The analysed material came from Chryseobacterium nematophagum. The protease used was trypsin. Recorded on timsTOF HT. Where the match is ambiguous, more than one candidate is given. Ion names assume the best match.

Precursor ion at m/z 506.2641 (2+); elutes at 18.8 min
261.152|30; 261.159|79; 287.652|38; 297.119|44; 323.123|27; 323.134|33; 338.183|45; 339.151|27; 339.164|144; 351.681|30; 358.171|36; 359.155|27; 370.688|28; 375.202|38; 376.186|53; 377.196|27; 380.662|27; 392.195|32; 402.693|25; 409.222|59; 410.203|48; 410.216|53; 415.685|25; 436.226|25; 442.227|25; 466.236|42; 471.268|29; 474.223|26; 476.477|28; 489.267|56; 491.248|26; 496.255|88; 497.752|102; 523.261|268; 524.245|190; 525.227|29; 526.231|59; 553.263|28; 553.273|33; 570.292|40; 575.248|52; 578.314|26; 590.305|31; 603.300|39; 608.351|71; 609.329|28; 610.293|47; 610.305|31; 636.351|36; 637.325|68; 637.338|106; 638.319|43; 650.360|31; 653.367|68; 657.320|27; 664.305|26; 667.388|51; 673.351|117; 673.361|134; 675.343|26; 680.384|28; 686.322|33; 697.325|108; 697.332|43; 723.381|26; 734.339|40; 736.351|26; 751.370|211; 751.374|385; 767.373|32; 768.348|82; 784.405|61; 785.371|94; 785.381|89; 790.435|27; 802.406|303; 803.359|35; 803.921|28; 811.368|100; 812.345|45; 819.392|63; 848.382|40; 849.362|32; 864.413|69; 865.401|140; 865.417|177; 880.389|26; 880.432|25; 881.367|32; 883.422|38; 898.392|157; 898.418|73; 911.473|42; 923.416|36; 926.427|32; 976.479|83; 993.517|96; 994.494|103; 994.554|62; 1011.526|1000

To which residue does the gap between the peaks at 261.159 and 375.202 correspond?
The separation is 114.043, consistent with asparagine (N) at residue mass 114.043.

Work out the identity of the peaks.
{"261.159": "y2 +NK", "375.202": "y3 +N", "673.361": "y6 +ANL", "339.164": "b3 +(-17.03)-QVQ", "410.203": "b4 +A", "524.245": "b5 +N", "637.325": "b6 +L", "751.374": "b7 +N", "865.417": "b8 +N", "358.171": "y3-NH3", "784.405": "y7-NH3", "442.227": "y8-NH3++", "392.195": "b4-H2O", "734.339": "b7-NH3", "848.382": "b8-NH3", "723.381": "a7", "497.752": "precursor-NH3++", "1011.526": "precursor"}

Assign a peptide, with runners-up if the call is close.
(-17.03)-QVQANLNNK, 99%

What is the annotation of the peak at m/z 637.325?
Identity of m/z 637.325: b6 - the first 6 residues (QVQANL), charge 1+.